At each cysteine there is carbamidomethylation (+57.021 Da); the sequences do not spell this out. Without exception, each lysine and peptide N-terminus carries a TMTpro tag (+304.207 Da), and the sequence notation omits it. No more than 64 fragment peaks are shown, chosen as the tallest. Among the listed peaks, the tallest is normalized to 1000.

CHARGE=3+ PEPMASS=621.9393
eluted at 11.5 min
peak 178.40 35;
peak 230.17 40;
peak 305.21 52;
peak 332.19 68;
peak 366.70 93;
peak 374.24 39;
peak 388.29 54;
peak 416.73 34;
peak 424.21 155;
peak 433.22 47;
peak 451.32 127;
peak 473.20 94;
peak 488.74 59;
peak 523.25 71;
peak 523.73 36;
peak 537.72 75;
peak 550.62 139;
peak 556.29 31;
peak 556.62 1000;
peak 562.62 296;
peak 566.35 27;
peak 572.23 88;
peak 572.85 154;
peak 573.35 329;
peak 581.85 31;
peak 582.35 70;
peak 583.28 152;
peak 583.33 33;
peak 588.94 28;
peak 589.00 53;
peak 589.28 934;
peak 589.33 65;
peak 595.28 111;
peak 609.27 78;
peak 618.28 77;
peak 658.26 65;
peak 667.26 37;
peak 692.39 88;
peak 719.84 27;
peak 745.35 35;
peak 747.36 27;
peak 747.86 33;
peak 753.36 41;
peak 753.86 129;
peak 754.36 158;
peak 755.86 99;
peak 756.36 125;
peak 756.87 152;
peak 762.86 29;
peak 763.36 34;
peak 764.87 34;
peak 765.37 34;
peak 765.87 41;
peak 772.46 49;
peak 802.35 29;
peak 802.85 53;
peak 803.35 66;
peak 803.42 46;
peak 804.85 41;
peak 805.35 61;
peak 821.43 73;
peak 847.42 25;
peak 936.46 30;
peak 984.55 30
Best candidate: SRDS[Phospho]DES[Phospho]GDK
Est. probability: 0.70
Other possibilities: S[Phospho]RDSDES[Phospho]GDK, 0.30
These differ only in where the modification sits.
Source protein: Torsin-1A-interacting protein 1 (TOR1AIP1, Q5JTV8)
Peaks accounted for for the first candidate:
- 451.32: y1
- 566.35: y2
- 332.19: b3^2
- 473.20: b5^2
- 537.72: b6^2
- 692.39: y4-H3PO4
- 821.43: y5-H3PO4
- 936.46: y6-H3PO4
- 366.70: b4-H3PO4^2
- 847.42: b5-H3PO4
- 424.21: b5-H3PO4^2
- 488.74: b6-H3PO4^2
- 572.23: b7-H3PO4^2
- 658.26: b9-H3PO4^2
- 589.28: p-H3PO4^3
- 305.21: tag ion

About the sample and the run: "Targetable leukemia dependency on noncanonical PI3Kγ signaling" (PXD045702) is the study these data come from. The specimen is from Homo sapiens. Experimental condition: extract: phosphopeptide enrichment (Fe-NTA). The proteins had been digested by trypsin. Acquired on Orbitrap Fusion Lumos with HCD.